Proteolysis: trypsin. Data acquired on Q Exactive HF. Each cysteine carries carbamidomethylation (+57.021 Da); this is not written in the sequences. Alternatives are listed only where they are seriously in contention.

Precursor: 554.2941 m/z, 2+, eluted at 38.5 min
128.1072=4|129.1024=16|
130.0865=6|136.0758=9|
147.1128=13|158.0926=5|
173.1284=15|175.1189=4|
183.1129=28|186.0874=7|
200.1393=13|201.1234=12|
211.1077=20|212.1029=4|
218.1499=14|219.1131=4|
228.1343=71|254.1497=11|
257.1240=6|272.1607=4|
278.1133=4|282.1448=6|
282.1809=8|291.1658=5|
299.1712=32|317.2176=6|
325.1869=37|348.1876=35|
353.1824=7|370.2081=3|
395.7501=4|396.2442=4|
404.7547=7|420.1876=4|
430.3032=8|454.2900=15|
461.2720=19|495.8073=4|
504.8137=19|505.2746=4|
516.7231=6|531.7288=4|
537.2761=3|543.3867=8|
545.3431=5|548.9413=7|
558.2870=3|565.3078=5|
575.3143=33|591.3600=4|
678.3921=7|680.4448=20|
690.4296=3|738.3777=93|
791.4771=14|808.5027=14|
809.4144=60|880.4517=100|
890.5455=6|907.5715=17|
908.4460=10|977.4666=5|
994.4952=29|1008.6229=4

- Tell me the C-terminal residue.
  Lysine, symbol K.

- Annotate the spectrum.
  147.1128: y1+ +K | 291.1658: y3+ +GS | 348.1876: y4+ +G | 461.2720: y5+ +I | 575.3143: y6+ +N | 738.3777: y7+ +Y | 809.4144: y8+ +A | 880.4517: y9+ +A | 994.4952: y10+ +N | 228.1343: b2+ +LN | 299.1712: b3+ +A | 370.2081: b4+ +A | 129.1024: y1-H2O+ | 130.0865: y1-NH3+ | 558.2870: y6-NH3+ | 977.4666: y10-NH3+ | 211.1077: b2-NH3+ | 282.1448: b3-NH3+ | 353.1824: b4-NH3+ | 200.1393: a2+ | 158.0926: int(NA-CO) | 186.0874: int(NA) | 257.1240: int(NAA) | 278.1133: int(YN) | 420.1876: int(NAAY) | 136.0758: imm Y

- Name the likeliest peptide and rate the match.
  LNAAYNIGGSK [99%]
Probably mixed in: VTVQHILVAK/2 at m/z 554.35, with 201.1234: b2+ | 218.1499: y2+ | 317.2176: y3+ | 430.3032: y4+ | 543.3867: y5+ | 565.3078: b5+ | 678.3921: b6+ | 680.4448: y6+ | 791.4771: b7+ | 808.5027: y7+ | 890.5455: b8+ | 907.5715: y8+ | 1008.6229: y9+